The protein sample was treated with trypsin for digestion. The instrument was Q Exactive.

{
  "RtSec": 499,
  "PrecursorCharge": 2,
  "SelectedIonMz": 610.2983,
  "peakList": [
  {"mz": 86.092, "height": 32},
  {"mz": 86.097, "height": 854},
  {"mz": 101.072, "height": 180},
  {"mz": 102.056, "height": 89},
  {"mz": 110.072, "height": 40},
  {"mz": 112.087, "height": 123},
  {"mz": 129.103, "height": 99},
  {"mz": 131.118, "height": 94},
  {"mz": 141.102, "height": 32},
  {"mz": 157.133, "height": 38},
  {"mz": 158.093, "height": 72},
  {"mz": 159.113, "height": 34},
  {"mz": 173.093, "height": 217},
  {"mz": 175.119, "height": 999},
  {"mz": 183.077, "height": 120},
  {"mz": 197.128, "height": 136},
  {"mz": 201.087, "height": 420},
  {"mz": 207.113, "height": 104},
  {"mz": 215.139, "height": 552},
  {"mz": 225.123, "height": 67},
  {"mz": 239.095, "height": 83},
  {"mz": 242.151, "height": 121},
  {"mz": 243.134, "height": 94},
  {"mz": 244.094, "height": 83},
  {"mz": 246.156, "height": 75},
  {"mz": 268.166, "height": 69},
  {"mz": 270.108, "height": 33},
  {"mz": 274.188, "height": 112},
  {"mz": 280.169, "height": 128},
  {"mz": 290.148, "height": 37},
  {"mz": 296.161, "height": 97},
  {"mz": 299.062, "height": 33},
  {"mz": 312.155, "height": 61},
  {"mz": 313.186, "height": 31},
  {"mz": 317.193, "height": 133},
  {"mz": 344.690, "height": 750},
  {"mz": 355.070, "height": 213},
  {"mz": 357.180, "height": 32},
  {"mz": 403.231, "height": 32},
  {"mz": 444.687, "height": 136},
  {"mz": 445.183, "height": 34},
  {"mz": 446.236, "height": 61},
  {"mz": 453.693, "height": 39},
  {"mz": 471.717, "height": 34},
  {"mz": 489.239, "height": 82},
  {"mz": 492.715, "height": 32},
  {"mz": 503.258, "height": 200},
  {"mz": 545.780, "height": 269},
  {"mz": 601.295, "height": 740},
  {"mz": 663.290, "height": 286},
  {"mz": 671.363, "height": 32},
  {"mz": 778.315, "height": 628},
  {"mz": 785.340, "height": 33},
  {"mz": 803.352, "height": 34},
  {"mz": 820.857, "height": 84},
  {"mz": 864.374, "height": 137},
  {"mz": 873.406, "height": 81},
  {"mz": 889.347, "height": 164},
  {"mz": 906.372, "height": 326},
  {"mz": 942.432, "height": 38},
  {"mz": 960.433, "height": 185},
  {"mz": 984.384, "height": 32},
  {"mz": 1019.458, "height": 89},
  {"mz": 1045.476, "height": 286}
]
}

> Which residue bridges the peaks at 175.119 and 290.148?
Peak-to-peak difference 115.029; matches aspartate (D), residue mass 115.027.

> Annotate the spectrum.
175.119  y1 +R
290.148  y2 +D
403.231  y3 +L
344.690  y5++ +ER
489.239  y8++ +SSD
545.780  y9++ +I
243.134  b2 +EI
1045.476  b9
158.093  y1-NH3
873.406  y7-NH3
960.433  y8-NH3
225.123  b2-H2O
312.155  b3-H2O
102.056  a1
215.139  a2
601.295  precursor-H2O++
86.097  Imm-L/I
112.087  Imm-R-NH3

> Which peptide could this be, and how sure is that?
EISSDERLDR
Posterior probability: 0.99

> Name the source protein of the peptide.
Uncharacterized protein (MXAN_3776, Q1D5W5), residues 30 to 39.

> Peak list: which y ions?
y1, y2, y3, y5, y8 and y9.

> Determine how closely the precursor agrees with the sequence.
We calculate m/z 610.2993, so the error is -1.6 ppm.